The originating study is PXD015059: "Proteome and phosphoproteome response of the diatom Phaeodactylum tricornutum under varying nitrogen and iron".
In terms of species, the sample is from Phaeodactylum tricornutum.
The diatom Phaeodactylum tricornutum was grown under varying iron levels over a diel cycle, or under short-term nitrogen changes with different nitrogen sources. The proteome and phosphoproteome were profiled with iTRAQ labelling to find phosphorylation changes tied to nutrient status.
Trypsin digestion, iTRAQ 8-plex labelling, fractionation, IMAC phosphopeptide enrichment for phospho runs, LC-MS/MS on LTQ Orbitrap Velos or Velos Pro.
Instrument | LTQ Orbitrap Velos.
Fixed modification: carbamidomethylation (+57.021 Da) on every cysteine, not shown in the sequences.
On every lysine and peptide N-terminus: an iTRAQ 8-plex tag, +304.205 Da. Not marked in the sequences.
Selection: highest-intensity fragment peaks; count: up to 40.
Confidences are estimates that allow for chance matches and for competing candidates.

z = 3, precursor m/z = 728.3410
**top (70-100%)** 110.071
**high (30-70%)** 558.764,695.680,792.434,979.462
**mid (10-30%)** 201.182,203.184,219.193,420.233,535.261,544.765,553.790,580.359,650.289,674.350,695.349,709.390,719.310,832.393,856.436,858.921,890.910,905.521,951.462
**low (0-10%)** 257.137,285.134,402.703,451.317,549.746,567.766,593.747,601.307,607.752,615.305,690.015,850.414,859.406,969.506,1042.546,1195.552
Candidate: DDDS(ph)LFHLM(ox)EEK
Probability correct: 99%
Molecular formula: C77[13C]14H144N21[15N]2O34PS
Precursor error: -4.7 ppm
Backbone bonds with an ion: 9 of 11
Measured neutral mass: 2182.001 Da
Order not shown by the fragments: S4-F6
Fragment ions: 110.071 = imm(H); 257.137 = internal-FH-CO; 285.134 = internal-FH; 420.233 = b1+; 451.317 = y1+; 535.261 = b2+; 553.790 = y6++; 558.764 = b7-H3PO4++; 580.359 = y2+; 607.752 = b7++; 615.305 = b8-H3PO4++; 650.289 = b3+; 695.680 = parent-H3PO4+++; 709.390 = y3+; 719.310 = b4-H3PO4+; 792.434 = y4-CH4SO+; 832.393 = b5-H3PO4+; 856.436 = y4+; 905.521 = y5-CH4SO+; 969.506 = y5+; 979.462 = b6-H3PO4+